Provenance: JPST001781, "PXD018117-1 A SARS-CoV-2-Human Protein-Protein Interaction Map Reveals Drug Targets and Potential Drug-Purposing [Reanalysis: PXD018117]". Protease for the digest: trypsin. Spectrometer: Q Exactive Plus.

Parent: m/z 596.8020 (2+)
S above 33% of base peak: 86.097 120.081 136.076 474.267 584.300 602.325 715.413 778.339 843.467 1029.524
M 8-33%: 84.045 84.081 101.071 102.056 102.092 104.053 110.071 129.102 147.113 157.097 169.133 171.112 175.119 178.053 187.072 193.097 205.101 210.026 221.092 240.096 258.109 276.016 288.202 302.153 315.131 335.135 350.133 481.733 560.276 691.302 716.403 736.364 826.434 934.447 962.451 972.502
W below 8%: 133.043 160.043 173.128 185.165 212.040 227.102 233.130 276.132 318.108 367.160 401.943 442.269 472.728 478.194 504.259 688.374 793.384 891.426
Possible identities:
- YGEQLQGELR (firm)
Molecular formula: C51H81N15O18
Error: +0.9 ppm
Share of listed intensity explained: 53%
Bond coverage: 8 of 9
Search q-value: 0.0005
Ions assigned: imm E-H2O (84.045), imm L/I (86.097), imm Q (101.071), imm E (102.056), imm Y (136.076), y1 (175.119), int GE (187.072), a2 (193.097), b2 (221.092), int EQ-H2O (240.096), int EQ (258.109), y2 (288.202), int GEQ (315.131), b3 (350.133), y4 (474.267), b4 (478.194), y5 (602.325), y6 (715.413), y7-NH3 (826.434), y7 (843.467), y8 (972.502), y9 (1029.524)